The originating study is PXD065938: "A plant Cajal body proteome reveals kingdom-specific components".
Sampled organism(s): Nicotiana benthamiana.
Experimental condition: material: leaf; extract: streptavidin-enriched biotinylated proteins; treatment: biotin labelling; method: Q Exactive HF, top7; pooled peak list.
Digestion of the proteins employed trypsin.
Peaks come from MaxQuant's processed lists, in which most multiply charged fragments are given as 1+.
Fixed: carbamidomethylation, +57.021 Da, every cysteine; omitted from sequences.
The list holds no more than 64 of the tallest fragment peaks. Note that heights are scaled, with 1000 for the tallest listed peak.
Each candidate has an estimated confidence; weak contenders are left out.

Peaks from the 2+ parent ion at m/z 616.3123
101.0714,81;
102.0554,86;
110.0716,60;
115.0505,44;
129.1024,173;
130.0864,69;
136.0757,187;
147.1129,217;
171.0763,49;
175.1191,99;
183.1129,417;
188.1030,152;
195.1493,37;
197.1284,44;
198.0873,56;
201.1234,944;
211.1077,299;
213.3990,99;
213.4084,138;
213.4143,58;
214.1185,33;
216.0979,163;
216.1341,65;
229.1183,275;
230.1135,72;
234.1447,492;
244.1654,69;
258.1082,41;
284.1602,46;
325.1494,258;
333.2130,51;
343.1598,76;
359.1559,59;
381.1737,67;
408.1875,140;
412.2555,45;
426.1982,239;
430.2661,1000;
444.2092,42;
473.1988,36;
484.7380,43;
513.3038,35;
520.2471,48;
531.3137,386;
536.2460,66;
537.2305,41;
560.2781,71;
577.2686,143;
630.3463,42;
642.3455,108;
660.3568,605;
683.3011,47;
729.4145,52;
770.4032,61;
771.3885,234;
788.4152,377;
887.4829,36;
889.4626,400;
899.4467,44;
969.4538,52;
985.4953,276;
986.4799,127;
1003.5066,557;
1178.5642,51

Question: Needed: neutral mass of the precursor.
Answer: 1230.610 Da, obtained as 2 × (m/z − 1.00728).

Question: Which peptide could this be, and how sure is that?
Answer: EVNTQETPVSK
Reliability: high

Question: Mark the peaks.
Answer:
101.0714	immonium Q
102.0554	a1
129.1024	y1-H2O
130.0864	y1-NH3
147.1129	y1
188.1030	int NT-CO
197.1284	int PV
198.0873	int NT-H2O
201.1234	a2
211.1077	b2-H2O
214.1185	int VN
216.0979	int NT
216.1341	y2-H2O
229.1183	b2
230.1135	int TQ
234.1447	y2
258.1082	int QE
284.1602	int PVS
325.1494	b3-H2O
333.2130	y3
343.1598	b3
359.1559	int TQE
412.2555	y4-H2O
426.1982	b4-H2O
430.2661	y4
444.2092	b4
473.1988	int NTQE
513.3038	y5-H2O
531.3137	y5
642.3455	y6-H2O
660.3568	y6
683.3011	b6-H2O
770.4032	y7-H2O
771.3885	y7-NH3
788.4152	y7
889.4626	y8
985.4953	y9-H2O
986.4799	y9-NH3
1003.5066	y9

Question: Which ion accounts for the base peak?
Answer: Ion: y4. m/z: 430.2661. Corresponds to the last 4 residues (PVSK), charge 1+.